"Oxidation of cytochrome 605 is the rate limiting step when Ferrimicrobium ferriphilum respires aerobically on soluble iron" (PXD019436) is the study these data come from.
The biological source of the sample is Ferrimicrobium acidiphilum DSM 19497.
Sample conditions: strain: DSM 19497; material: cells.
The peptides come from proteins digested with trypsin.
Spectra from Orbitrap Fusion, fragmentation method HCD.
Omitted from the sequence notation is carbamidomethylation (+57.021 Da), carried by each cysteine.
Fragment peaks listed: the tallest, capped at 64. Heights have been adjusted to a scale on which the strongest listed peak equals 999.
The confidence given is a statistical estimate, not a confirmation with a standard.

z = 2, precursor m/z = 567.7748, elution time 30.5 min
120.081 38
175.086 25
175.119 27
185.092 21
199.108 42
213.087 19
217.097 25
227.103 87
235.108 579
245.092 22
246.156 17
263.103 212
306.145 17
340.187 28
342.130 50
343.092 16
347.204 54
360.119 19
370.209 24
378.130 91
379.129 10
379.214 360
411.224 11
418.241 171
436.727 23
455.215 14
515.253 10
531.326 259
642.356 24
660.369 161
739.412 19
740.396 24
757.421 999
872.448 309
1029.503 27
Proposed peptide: DFDPELATAR
Estimated confidence: 99%
Elemental formula: C49H75N13O18; Monoisotopic mass: 1133.5353 Da; Explained intensity: 97%; Bond coverage: 8 of 9; From protein: Coproheme decarboxylase (FEAC_07300, A0A0D8FWF2); Residues: 44-53; Taxon: Ferrimicrobium acidiphilum
Assignments:
175.119 y1
246.156 y2
347.204 y3
418.241 y4
531.326 y5
660.369 y6
757.421 y7
379.214 y7^2+
872.448 y8
436.727 y8^2+
263.103 b2
378.130 b3
642.356 y6-H2O
739.412 y7-H2O
740.396 y7-NH3
370.209 y7-H2O^2+
245.092 b2-H2O
360.119 b3-H2O
235.108 a2
185.092 int. DP-CO
199.108 int. PE-CO
213.087 int. DP
227.103 int. PE
340.187 int. PEL
342.130 int. DPE
411.224 int. PELA
455.215 int. DPEL
120.081 immonium F